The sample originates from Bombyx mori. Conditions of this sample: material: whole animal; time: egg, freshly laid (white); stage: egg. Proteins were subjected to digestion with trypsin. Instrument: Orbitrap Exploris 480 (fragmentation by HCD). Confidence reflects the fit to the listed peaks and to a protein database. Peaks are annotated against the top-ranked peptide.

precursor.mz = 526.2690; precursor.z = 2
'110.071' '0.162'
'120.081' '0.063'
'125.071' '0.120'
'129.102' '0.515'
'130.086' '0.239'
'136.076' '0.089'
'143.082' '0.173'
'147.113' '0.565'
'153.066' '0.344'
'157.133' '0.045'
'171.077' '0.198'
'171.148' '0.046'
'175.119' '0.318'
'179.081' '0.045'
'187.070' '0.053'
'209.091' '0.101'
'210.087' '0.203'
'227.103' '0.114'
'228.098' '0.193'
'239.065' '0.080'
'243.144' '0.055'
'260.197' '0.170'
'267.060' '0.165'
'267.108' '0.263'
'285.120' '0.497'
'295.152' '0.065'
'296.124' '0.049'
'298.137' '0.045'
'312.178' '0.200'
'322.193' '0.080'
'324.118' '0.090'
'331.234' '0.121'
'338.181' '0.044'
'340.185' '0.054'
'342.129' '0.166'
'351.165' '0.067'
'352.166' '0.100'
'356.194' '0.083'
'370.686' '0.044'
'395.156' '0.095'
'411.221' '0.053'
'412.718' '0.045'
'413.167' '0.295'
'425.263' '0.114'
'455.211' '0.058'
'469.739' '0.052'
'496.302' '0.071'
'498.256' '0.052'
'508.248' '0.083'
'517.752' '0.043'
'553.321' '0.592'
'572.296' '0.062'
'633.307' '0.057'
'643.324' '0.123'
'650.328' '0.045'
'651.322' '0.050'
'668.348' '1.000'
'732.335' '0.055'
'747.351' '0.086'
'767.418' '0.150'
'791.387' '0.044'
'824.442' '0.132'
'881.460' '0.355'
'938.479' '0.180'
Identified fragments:
175.119	y1 +R
312.178	y2 +H
425.263	y3 +I
496.302	y4 +A
553.321	y5 +G
668.348	y6 +D
767.418	y7 +V
824.442	y8 +G
881.460	y9 +G
938.479	y10 +G
171.077	b2 +[Acetyl]-AG
228.098	b3 +G
285.120	b4 +G
295.152	y2-17
651.322	y6-17
153.066	b2-18
210.087	b3-18
267.108	b4-18
143.082	a2
517.752	precursor-17^2
110.071	imm H
Candidate peptides:
#1 [Acetyl]-AGGGVDGAIHR (good)
Mods: acetylation on the N-terminus
Formula: C43H70N16O15
Calculated mass: 1050.5207 Da
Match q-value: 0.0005
Measured neutral mass: 1050.523 Da